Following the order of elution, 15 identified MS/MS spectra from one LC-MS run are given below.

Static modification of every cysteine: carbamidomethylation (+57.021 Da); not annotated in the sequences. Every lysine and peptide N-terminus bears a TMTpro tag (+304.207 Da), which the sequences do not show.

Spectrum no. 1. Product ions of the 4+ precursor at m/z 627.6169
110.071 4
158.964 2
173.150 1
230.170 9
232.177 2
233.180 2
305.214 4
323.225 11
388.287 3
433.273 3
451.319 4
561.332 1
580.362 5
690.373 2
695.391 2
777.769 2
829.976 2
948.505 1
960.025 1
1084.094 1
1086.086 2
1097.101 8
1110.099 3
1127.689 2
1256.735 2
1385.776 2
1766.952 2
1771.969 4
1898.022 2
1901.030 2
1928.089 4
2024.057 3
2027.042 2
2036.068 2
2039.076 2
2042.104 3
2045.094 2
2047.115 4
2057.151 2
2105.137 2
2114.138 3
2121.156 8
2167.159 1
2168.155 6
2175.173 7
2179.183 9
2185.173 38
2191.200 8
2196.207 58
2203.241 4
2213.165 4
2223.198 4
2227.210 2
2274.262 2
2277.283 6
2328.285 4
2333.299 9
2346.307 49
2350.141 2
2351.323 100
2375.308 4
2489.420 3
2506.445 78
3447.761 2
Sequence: QQEKEEKDEK, probability 90%
Mass error: -0.0 ppm; Explained intensity: 6%; Bonds covered: 9 of 9; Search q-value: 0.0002; Residues whose order the peaks leave open: none
Assignments: y2 580.362, b8 1928.089, tag ion 305.214, y1 451.319, b1 433.273, y5 1256.735, b3 690.373, y3 695.391, y6 1385.776, y4 1127.689, b2 561.332

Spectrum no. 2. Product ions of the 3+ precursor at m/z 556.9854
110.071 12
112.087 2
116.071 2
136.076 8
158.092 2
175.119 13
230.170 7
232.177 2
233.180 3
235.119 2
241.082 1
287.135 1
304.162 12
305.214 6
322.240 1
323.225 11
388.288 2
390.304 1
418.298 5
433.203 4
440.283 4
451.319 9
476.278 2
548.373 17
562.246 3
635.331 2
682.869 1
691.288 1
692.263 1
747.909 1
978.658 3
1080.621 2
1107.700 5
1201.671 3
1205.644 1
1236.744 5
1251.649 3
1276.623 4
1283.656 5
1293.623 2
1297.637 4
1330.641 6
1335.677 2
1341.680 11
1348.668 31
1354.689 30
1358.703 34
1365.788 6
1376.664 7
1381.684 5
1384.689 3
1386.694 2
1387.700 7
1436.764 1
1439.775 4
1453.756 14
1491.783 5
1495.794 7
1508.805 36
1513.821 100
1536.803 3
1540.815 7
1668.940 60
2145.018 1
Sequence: LQKEEEER, probability 90%
Mass error: +0.3 ppm; Explained intensity: 24%; Bonds covered: 6 of 7; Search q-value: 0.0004; Residues whose order the peaks leave open: Q2-K3
Assignments: p 1668.940, y1 175.119, y2 304.162, b6 1365.788, tag ion 305.214, b1 418.298, b4 1107.700, b5 1236.744, y3 433.203, y4 562.246, b3 978.658, y7 1251.649, y1-17 158.092, imm(R-17) 112.087, a1 390.304, y2-17 287.135, y5 691.288

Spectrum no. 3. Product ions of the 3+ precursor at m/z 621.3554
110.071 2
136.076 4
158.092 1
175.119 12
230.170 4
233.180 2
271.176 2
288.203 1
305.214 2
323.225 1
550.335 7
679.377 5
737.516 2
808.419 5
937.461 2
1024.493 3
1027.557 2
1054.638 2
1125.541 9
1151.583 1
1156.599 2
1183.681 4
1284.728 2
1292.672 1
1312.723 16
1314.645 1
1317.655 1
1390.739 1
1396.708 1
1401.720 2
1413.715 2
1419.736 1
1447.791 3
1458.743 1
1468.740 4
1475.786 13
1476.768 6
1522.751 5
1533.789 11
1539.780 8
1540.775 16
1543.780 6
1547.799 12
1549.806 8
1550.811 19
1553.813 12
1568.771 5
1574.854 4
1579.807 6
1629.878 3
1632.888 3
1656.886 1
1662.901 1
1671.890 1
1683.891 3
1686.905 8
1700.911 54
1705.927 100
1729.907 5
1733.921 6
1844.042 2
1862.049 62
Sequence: KTSEEEYVIR, probability 99%
Mass error: +0.1 ppm; Explained intensity: 32%; Bonds covered: 9 of 9; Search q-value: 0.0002; Residues whose order the peaks leave open: none
Assignments: p 1862.049, b6 1312.723, b7 1475.786, y1 175.119, y9 1125.541, y4 550.335, y6 808.419, y5 679.377, b8 1574.854, b5 1183.681, imm(Y) 136.076, a7 1447.791, y8 1024.493, b4 1054.638, y2-17 271.176, a6 1284.728, y7 937.461, b1 737.516, tag ion 305.214, y1-17 158.092, y2 288.203

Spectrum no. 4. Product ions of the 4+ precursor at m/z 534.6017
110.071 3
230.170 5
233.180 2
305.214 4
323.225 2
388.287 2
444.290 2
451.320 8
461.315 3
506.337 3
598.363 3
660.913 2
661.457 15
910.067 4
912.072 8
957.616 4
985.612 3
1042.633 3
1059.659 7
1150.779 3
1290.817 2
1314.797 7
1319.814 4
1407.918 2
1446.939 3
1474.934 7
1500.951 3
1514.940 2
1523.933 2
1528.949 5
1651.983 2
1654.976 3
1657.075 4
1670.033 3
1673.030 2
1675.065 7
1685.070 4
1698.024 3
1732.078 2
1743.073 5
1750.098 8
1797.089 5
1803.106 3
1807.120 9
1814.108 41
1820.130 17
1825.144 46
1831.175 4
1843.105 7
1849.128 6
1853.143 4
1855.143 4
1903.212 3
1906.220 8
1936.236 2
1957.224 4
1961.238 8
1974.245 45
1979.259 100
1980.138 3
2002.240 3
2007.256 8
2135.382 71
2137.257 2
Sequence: RPGIGTVGKPIK, probability 90%
Mass error: +0.2 ppm; Explained intensity: 25%; Bonds covered: 6 of 11; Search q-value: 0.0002; Residues whose order the peaks leave open: P2-I4, G5-V7, P10-I11
Assignments: p 2135.382, y3 661.457, y1 451.320, b9 1474.934, y11 1675.065, a7 957.616, tag ion 305.214, y11-18 1657.075, b11 1685.070, b8 1042.633, a9 1446.939, b3-17 598.363, y5 1150.779, b1 461.315, b7 985.612, y8 1407.918

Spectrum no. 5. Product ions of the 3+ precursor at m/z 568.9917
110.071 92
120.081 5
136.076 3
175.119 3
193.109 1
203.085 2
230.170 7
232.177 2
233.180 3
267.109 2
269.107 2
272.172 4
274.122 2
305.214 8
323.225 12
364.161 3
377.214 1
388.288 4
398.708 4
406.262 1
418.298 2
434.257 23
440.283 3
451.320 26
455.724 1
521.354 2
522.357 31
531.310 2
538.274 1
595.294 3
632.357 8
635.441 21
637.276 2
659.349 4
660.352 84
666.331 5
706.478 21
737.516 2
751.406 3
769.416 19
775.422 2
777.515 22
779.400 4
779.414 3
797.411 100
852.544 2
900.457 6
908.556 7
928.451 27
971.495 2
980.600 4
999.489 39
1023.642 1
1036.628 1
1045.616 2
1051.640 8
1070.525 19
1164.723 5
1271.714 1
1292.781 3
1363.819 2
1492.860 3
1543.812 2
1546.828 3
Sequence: EPEHMAALAK, probability 99%
Mass error: +0.4 ppm; Explained intensity: 84%; Bonds covered: 9 of 9; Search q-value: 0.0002; Residues whose order the peaks leave open: none
Assignments: b4 797.411, imm(H) 110.071, b3 660.352, b6 999.489, y2 522.357, b5 928.451, y1 451.320, b1 434.257, y5 777.515, y4 706.478, y3 635.441, b7 1070.525, a4 769.416, a3 632.357, tag ion 305.214, y6 908.556, a5 900.457, b4-18 779.400, internal-PEH 364.161, internal-MAA 274.122, b2 531.310, internal-PEHMAA 637.276, internal-EH 267.109, a6 971.495, internal-HM 269.107, internal-MA 203.085, y7 1045.616, a1 406.262, y9 1271.714, b5-18(2+) 455.724

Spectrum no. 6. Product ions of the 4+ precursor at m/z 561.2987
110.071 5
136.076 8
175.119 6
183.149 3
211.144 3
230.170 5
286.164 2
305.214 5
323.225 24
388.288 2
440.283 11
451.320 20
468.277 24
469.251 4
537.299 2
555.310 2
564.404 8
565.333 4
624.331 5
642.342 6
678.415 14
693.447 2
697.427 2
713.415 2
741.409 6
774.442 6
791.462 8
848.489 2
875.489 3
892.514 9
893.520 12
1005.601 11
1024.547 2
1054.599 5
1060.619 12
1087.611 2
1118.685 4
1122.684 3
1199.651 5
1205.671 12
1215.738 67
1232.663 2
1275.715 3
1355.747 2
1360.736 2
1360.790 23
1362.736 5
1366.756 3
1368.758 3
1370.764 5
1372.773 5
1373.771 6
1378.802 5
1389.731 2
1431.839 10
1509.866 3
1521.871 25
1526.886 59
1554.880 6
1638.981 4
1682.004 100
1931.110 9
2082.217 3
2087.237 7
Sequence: YSSVYGASVSDEELK, probability 99%
Mass error: -0.2 ppm; Explained intensity: 17%; Bonds covered: 8 of 14; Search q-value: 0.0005; Residues whose order the peaks leave open: Y5-V9, S10-E12
Assignments: b1 468.277, y1 451.320, a1 440.283, imm(Y) 136.076, y2 564.404, b3 642.342, b4 741.409, tag ion 305.214, b3-18 624.331, b2-18 537.299, a4 713.415, b2 555.310, y6 1024.547, y3 693.447

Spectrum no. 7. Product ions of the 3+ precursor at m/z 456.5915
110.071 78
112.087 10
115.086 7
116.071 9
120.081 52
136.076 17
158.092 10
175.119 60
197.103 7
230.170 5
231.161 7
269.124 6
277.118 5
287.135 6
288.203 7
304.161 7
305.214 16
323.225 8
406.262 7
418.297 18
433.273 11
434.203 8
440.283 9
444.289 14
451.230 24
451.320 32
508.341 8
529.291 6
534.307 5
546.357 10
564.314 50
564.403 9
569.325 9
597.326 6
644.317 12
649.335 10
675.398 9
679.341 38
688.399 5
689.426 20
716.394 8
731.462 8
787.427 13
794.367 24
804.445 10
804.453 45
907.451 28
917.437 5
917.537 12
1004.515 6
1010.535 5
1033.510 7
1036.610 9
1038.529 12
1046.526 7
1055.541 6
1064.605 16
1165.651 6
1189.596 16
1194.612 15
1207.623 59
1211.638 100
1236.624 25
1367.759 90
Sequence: EVRDIFER, probability 99%
Mass error: -0.2 ppm; Explained intensity: 42%; Bonds covered: 5 of 7; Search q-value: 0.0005; Residues whose order the peaks leave open: E1-R3
Assignments: p 1367.759, y1 175.119, imm(F) 120.081, y4 564.314, b4 804.453, y5 679.341, y3 451.230, b3 689.426, tag ion 305.214, b6 1064.605, b4-17 787.427, b5 917.537, imm(R-17) 112.087, y1-17 158.092, a6 1036.610, y3-17 434.203, a1 406.262, y2 304.161, y2-17 287.135, b7(2+) 597.326

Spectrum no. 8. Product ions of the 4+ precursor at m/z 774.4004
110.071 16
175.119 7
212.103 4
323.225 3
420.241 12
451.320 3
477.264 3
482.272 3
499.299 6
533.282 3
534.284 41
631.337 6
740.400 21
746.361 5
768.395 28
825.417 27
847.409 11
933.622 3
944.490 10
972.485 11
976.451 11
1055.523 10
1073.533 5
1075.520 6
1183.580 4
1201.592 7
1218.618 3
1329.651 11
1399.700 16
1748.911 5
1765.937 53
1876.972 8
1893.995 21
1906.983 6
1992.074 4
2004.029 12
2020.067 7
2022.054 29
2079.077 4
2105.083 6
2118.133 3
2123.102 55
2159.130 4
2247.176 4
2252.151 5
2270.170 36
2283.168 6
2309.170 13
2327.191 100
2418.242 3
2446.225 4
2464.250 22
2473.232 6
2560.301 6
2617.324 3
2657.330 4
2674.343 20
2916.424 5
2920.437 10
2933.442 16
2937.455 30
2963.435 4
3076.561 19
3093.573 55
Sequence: DGGPHGFTQQPLRPNLVETSCPNIR, probability 99%
Mass error: -0.5 ppm; Explained intensity: 76%; Bonds covered: 18 of 24; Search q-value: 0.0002; Residues whose order the peaks leave open: P11-R13, P14-N15, S20-C21, P22-I24
Assignments: y20 2327.191, y18 2123.102, y15 1765.937, b3 534.284, y19 2270.170, y17 2022.054, b5 768.395, b6 825.417, y21 2464.250, a5 740.400, y16 1893.995, imm(H) 110.071, y12 1399.700, y20-18 2309.170, y17-18 2004.029, b1 420.241, y8 976.451, b7 972.485, y7 847.409, b10 1329.651, b8-18 1055.523, a7 944.490, y16-17 1876.972, b9 1201.592, b16 2020.067, y1 175.119, b4 631.337, b15 1906.983, y18-18 2105.083, y4 499.299, y9 1075.520, y15-17 1748.911, b8 1073.533, y6 746.361, y19-18 2252.151, y21-18 2446.225, a16 1992.074, internal-PN 212.103, y24-18 2657.330, b9-18 1183.580, y4-17 482.272, b2 477.264, b20-18 2418.242

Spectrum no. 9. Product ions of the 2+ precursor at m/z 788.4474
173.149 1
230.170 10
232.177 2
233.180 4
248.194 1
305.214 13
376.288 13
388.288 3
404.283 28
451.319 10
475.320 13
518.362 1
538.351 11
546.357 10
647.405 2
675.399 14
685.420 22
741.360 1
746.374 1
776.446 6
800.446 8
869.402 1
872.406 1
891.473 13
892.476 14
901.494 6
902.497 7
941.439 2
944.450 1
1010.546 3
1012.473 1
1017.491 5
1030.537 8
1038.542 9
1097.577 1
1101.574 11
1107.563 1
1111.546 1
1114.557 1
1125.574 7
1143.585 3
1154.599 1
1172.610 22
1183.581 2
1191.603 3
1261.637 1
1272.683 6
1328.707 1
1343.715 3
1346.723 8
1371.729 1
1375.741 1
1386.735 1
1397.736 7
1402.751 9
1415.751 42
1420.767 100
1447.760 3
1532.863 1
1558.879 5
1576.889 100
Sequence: VAAETDFSK, probability 99%
Mass error: +0.1 ppm; Explained intensity: 43%; Bonds covered: 8 of 8; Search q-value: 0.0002; Residues whose order the peaks leave open: none
Assignments: b1 404.283, y3 685.420, y8 1172.610, b4 675.399, b6 iso1 892.476, b2 475.320, a1 376.288, tag ion 305.214, b6 891.473, y7 1101.574, y2 538.351, b3 546.357, y1 451.319, b7 1038.542, y6 1030.537, y4 800.446, y5 iso1 902.497, b8 1125.574, y5 901.494, b5 776.446, a7 1010.546, a4 647.405, y8-18 1154.599, a3 518.362, b8-18 1107.563, a8 1097.577

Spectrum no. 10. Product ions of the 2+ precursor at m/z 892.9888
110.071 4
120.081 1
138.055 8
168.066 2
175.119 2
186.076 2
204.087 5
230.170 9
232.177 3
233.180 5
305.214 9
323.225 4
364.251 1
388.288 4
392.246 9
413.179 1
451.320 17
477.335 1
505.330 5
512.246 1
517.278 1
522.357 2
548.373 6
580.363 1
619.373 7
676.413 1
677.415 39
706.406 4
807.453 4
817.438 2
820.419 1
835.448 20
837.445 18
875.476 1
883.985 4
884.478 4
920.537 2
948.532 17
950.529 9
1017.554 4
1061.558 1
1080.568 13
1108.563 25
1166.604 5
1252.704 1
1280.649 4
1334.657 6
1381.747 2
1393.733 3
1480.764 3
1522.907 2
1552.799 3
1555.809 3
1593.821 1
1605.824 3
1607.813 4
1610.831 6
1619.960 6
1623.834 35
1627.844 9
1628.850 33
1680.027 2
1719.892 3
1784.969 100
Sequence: SLNSELCPEK, probability 99%
Mass error: -0.3 ppm; Explained intensity: 64%; Bonds covered: 9 of 9; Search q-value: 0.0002; Residues whose order the peaks leave open: none
Assignments: p 1784.969, y3 677.415, b7 1108.563, b5 835.448, y4 837.445, b6 948.532, y1 451.320, a7 1080.568, b1 392.246, tag ion 305.214, y5 950.529, b3 619.373, b9 1334.657, b2 505.330, y7 1166.604, p-17(2+) 884.478, b4 706.406, y8 1280.649, p-18(2+) 883.985, a5 807.453, y9 1393.733, a6 920.537, b5-18 817.438, a2 477.335, a1 364.251, y4-17 820.419, y6-18 1061.558, y2 580.363

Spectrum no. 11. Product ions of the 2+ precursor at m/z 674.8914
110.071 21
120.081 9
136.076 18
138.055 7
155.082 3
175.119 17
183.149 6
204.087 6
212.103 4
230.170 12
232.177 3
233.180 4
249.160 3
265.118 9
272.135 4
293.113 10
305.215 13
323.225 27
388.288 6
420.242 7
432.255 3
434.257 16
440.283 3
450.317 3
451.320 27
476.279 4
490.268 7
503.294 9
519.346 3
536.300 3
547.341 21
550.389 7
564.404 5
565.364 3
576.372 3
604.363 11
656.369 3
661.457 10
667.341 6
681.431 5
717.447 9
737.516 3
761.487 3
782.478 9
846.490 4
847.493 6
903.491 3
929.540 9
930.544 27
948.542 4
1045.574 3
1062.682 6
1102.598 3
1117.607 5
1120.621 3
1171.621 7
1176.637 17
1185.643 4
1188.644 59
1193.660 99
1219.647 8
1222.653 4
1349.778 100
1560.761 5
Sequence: DALLETINR, probability 90%
Mass error: -0.0 ppm; Explained intensity: 12%; Bonds covered: 5 of 8; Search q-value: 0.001; Residues whose order the peaks leave open: A2-L3, T6-N8
Assignments: y1 175.119, tag ion 305.215, b3 604.363, y4 503.294, y8 929.540, b4 717.447, b1 420.242, y2-17 272.135, b5 846.490, a3 576.372

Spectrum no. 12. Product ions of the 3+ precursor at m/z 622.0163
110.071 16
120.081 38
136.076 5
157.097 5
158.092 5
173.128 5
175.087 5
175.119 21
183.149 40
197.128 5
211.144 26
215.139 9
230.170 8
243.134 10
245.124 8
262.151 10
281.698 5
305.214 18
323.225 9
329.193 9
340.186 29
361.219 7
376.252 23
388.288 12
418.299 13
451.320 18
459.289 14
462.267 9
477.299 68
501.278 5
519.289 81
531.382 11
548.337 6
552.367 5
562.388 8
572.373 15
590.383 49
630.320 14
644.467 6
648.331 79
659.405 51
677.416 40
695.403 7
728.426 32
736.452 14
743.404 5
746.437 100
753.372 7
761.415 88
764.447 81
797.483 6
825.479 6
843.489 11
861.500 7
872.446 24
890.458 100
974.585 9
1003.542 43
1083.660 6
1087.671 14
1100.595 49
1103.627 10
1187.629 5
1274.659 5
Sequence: ATISSPLELEGTVSR, probability 99%
Mass error: -0.2 ppm; Explained intensity: 83%; Bonds covered: 14 of 14; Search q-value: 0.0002; Residues whose order the peaks leave open: none
Assignments: y8 890.458, b5-18 746.437, y7 761.415, y5 519.289, b5 764.447, y6 648.331, b2 477.299, b4-18 659.405, y10 1100.595, b3 590.383, y9 1003.542, internal-PL-28 183.149, b4 677.416, internal-PLE 340.186, internal-PL 211.144, y8-18 872.446, b1 376.252, y1 175.119, tag ion 305.214, b3-18 572.373, a5 736.452, y6-18 630.320, b2-18 459.289, b6-18 843.489, b8 1103.627, internal-LE 243.134, y2 262.151, internal-TI 215.139, b7 974.585, y4 462.267, a3 562.388, y2-17 245.124, b6 861.500, y3 361.219, internal-TI-18 197.128, y11 1187.629, y7-18 743.404, y5-18 501.278, y1-17 158.092, y12 1274.659

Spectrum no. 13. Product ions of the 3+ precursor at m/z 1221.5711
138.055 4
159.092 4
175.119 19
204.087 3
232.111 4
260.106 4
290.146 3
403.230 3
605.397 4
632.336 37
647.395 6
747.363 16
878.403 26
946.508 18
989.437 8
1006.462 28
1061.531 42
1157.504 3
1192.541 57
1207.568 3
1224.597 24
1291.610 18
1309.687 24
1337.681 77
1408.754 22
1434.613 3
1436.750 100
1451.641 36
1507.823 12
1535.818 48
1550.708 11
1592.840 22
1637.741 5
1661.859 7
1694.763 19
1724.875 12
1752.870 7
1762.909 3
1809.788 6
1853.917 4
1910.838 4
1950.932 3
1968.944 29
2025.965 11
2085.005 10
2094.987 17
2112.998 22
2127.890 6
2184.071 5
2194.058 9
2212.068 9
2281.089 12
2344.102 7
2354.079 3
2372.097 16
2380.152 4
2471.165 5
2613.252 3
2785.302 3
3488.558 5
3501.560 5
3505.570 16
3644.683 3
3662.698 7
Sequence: WRPSDDYLVVGCTDGSVCVWQMDTGALDR, probability 95%
Mass error: -0.3 ppm; Explained intensity: 93%; Bonds covered: 23 of 28; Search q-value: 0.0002; Residues whose order the peaks leave open: W1-R2, P3-D5, T24-A26
Assignments: b9 1436.750, b8 1337.681, y10 1192.541, b10 1535.818, b6 1061.531, y6 632.336, y12 1451.641, b14 1968.944, y9 1006.462, y8 878.403, b7 1224.597, a8 1309.687, a9 1408.754, b16 2112.998, b11 1592.840, y1 175.119, y15 1694.763, y11 1291.610, b5 946.508, b16-18 2094.987, y7 747.363, b18 2372.097, a10 1507.823, a12 1724.875, y13 1550.708, b15 2025.965, a16 2085.005, b17-18 2194.058, b17 2212.068, y9-17 989.437, b12 1752.870, a18 2344.102, p 3662.698, y16 1809.788, b2 647.395, y19 2127.890, b19 2471.165, y14 1637.741, a17 2184.071, internal-VC 260.106, b13 1853.917, y17 1910.838, internal-VC-28 232.111, imm(W) 159.092, y3 403.230, y12-17 1434.613, b21 2785.302, y2 290.146, b14-18 1950.932, b18-18 2354.079, b7-17 1207.568

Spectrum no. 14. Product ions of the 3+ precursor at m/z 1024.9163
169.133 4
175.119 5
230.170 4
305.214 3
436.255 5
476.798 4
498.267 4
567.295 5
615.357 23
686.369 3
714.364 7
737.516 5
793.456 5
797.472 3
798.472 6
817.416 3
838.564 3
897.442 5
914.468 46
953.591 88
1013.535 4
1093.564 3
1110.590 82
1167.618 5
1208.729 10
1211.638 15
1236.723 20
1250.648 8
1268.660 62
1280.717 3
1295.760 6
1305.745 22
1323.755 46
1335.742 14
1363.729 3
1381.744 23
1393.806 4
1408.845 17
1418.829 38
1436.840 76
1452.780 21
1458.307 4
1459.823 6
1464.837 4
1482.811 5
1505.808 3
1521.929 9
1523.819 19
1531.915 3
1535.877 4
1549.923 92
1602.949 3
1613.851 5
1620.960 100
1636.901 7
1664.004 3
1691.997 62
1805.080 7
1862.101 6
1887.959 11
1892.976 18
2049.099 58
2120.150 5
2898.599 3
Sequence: KTDPWSLLAALGTPVPSDLQAQR, probability 99%
Mass error: +0.2 ppm; Explained intensity: 84%; Bonds covered: 17 of 22; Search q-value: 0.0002; Residues whose order the peaks leave open: P4-W5, S17-D18, L19-Q22
Assignments: b9 1620.960, b8 1549.923, b3 953.591, y10 1110.590, b7 1436.840, b10 1691.997, y12 1268.660, b6 1323.755, y8 914.468, b7-18 1418.829, y13 1381.744, y5 615.357, b6-18 1305.745, y14 1452.780, b5 1236.723, y15 1523.819, a7 1408.845, y11 1211.638, a5 1208.729, a8 1521.929, y12-18 1250.648, b11 1805.080, y16 1636.901, b12 1862.101, a6 1295.760, y1 175.119, y20 2120.150, b1 737.516, y8-17 897.442, y9 1013.535, y9-18(2+) 498.267, b22 2898.599, y10-17 1093.564, y13-18 1363.729, b9-18 1602.949, y15-18 1505.808, y7 817.416, tag ion 305.214, b2 838.564, a10 1664.004, b8-18 1531.915

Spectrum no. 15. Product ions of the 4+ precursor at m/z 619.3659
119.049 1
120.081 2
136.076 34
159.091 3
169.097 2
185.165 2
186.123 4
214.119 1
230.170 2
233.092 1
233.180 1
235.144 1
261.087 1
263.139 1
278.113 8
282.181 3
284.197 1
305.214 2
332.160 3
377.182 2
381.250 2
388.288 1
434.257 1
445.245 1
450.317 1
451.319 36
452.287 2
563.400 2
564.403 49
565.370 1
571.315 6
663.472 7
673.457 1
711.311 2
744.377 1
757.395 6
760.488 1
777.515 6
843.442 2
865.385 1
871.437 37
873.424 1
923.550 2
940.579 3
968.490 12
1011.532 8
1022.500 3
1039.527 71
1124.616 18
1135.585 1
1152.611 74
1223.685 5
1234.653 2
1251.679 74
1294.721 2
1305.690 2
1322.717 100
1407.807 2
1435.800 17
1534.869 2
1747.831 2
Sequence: EHWNPAIVALVYNVLK, probability 99%
Mass error: +0.1 ppm; Explained intensity: 96%; Bonds covered: 15 of 15; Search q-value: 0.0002; Residues whose order the peaks leave open: none
Assignments: b9 1322.717, b8 1251.679, b7 1152.611, b6 1039.527, y2 564.403, b4 871.437, y1 451.319, imm(Y) 136.076, a7 1124.616, b10 1435.800, b5 968.490, internal-YN 278.113, a6 1011.532, y3 663.472, y4 777.515, b3 757.395, b2 571.315, a8 1223.685, internal-NV-28 186.123, imm(W) 159.091, internal-PAI 282.181, y5 940.579, b6-17 1022.500, internal-VYN 377.182, internal-PA 169.097, internal-PAIVA 452.287, a4 843.442, a9 1294.721, a10 1407.807, y5-17 923.550, b11 1534.869, internal-PAIV 381.250, tag ion 305.214, b9-17 1305.690, b8-17 1234.653, y4-17 760.488, internal-AIV 284.197, b7-17 1135.585, internal-VY-28 235.144, b1 434.257, internal-NV 214.119, internal-VY 263.139, internal-PAIVAL 565.370

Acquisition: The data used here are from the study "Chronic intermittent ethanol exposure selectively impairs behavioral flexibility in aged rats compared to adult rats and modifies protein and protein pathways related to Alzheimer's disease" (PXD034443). organism=Rattus norvegicus. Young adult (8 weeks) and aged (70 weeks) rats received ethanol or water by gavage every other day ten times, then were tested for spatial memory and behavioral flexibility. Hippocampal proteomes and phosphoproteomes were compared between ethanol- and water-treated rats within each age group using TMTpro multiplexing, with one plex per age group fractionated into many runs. Sample conditions: material: hippocampus; time: young adult (8 weeks old at start); tmt mix: ethanol gavage and water gavage rats; fraction: 23. The peptides come from proteins digested with trypsin. The measurements were made on Q Exactive HF.